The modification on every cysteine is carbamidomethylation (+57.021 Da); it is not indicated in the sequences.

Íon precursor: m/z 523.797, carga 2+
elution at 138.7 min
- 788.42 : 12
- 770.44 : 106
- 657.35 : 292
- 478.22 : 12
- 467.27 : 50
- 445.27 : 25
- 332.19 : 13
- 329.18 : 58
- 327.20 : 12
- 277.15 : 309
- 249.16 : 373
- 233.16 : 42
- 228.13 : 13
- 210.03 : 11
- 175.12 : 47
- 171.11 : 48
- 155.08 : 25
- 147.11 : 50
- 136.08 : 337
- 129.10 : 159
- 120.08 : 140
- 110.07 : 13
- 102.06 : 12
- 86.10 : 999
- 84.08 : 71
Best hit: LYLPDINAK - almost certain
Modified residues: none
Chemical formula: C49H79N11O14
Explained intensity: 87%
Backbone bonds with an ion: 5 of 8
Source protein: DNA polymerase I (polA, Q88RK6)
Order taken from the database: L1-Y2, P4-D5, N7-A8
Marked peaks: 84.08 immonium K-NH3; 86.10 immonium L/I; 129.10 y1-H2O; 136.08 immonium Y; 147.11 y1; 228.13 internal IN; 249.16 a2; 277.15 b2; 329.18 y6++; 332.19 y3; 445.27 y4; 657.35 y6; 770.44 y7

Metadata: Source organism: Pseudomonas putida KT2440. Sample details: strain: PaW85 (KT2440 isogenic); material: whole cells; genotype: wild type; medium: M9 glucose + casamino acids; time: mid-log phase. Digestion enzyme: trypsin. The data come from LTQ Orbitrap XL.